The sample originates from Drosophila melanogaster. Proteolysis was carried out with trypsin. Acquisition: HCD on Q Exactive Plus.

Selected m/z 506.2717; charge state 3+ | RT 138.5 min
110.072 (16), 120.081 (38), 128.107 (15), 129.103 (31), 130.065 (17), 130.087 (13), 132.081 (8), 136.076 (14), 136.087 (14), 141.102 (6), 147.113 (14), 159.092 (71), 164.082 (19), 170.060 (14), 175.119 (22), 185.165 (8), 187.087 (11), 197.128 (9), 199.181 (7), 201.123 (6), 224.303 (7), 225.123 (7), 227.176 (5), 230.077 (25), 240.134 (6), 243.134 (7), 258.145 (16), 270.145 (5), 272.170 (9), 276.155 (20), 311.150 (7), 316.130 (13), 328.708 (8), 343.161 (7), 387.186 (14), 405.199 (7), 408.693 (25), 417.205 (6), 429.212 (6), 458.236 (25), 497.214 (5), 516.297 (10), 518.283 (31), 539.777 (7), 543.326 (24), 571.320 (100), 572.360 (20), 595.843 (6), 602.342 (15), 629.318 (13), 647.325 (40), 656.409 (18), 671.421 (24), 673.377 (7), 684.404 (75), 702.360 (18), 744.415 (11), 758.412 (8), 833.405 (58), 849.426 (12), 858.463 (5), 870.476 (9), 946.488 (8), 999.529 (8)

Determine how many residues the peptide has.
12 amino acid residues.

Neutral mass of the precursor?
The neutral mass is 1515.793 Da, from (m/z − 1.00728) × 3.

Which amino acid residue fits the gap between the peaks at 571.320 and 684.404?
The interval measures 113.084 and matches leucine or isoleucine (L/I), residue mass 113.084.

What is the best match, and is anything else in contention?
- TREALLWELEEK (very strong)

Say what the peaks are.
147.113 -> y1, 276.155 -> y2, 405.199 -> y3, 518.283 -> y4, 647.325 -> y5, 833.405 -> y6, 417.205 -> y6++, 946.488 -> y7, 458.236 -> b4, 571.320 -> b5, 684.404 -> b6, 870.476 -> b7, 999.529 -> b8, 129.103 -> y1-H2O, 130.087 -> y1-NH3, 258.145 -> y2-H2O, 387.186 -> y3-H2O, 629.318 -> y5-H2O, 408.693 -> y6-NH3++, 543.326 -> a5, 656.409 -> a6, 199.181 -> internal-LL-CO, 225.123 -> internal-EL-H2O, 227.176 -> internal-LL, 243.134 -> internal-EL, 316.130 -> internal-WE, 429.212 -> internal-LWE, 159.092 -> imm(W)

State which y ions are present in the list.
y1, y2, y3, y4, y5, y6 and y7.

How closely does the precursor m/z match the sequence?
Referenced to the computed m/z of 506.2717, the error is 0.0 ppm.

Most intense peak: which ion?
m/z: 571.320 | Ion: b5 | Description: the first 5 residues (TREAL), charge 1+

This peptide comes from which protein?
Sterile20-like kinase, isoform B (Slik, Q9W179), residues 1109 to 1120 (not unique: other genes encoding it, 1).